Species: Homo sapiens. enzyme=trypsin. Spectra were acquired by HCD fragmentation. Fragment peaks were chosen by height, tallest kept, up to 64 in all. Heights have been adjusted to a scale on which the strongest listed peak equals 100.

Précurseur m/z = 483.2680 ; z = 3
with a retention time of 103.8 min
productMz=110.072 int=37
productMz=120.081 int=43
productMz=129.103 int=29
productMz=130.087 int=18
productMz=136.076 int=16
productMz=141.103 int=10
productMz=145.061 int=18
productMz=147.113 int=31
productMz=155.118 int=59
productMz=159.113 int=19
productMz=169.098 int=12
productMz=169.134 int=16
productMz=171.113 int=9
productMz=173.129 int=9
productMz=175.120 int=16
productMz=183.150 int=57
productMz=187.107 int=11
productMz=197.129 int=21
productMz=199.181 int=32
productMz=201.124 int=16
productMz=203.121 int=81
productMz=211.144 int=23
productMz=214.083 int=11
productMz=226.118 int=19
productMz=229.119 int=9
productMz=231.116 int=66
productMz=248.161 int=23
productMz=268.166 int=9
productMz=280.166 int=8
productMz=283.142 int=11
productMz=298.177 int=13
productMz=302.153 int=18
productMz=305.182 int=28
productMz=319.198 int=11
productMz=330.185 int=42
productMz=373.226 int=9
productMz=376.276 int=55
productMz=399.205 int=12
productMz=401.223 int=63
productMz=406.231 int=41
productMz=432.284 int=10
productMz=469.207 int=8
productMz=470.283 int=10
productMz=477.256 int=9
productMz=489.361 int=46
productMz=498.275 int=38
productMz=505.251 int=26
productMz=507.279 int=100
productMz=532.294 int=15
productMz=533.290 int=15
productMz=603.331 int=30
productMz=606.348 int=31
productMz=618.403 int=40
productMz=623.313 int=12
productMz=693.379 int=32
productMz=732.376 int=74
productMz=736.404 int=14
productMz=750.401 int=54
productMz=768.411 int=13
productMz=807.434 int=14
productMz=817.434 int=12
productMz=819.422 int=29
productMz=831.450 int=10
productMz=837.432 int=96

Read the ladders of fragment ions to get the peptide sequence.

The precursor sits at m/z 483.2680 with charge 3+, so the neutral mass is 1446.782 Da.

The y series is read from the C-terminus and starts from water plus a proton (19.018):
y1 147.113: +128.095 = K
y2 248.161: +101.048 = T
y3 305.182: +57.021 = G
y4 406.231: +101.049 = T
y5 507.279: +101.048 = T
y6 606.348: +99.069 = V
y7 693.379: +87.031 = S
y8 750.401: +57.022 = G
y9 837.432: +87.031 = S
From the final y ion to the whole peptide (MH+): 610.36 = a gap of unknown composition

For the b series, read from the N-terminus and start from a proton (1.007):
b2 231.116: +230.109 = a gap, perhaps E + T, or M + V
b3 330.185: +99.069 = V
b4 401.223: +71.038 = A
b5 498.275: +97.052 = P

b 498.275 plus y 837.432 differs from the neutral mass plus two protons by 113.09 = L/I

Sequence with mass gaps: [230.109 Da]VAPLSGSVTTGTK. Each L may be isoleucine.

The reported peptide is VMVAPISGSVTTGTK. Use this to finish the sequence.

Gap 230.109 -> VM (230.109)
Its calculated mass is 1446.775 Da, and the precursor gives 1446.782.

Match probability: 0.99
Interpreted peaks: 129.103: y1-H2O | 130.087: y1-NH3 | 141.103: int. AP-CO | 145.061: int. SG | 147.113: y1 | 159.113: int. SV-CO | 169.098: int. AP | 171.113: int. VA | 173.129: int. IS-CO | 183.150: int. PI-CO | 187.107: int. SV | 201.124: int. IS | 203.121: a2 | 211.144: int. PI | 231.116: b2 | 248.161: y2 | 268.166: int. VAP | 280.166: int. PIS-H2O | 298.177: int. PIS | 302.153: int. MVA | 305.182: y3 | 330.185: b3 | 373.226: a4 | 399.205: int. MVAP | 401.223: b4 | 406.231: y4 | 470.283: a5 | 498.275: b5 | 507.279: y5 | 606.348: y6 | 693.379: y7 | 750.401: y8 | 819.422: y9-H2O | 837.432: y9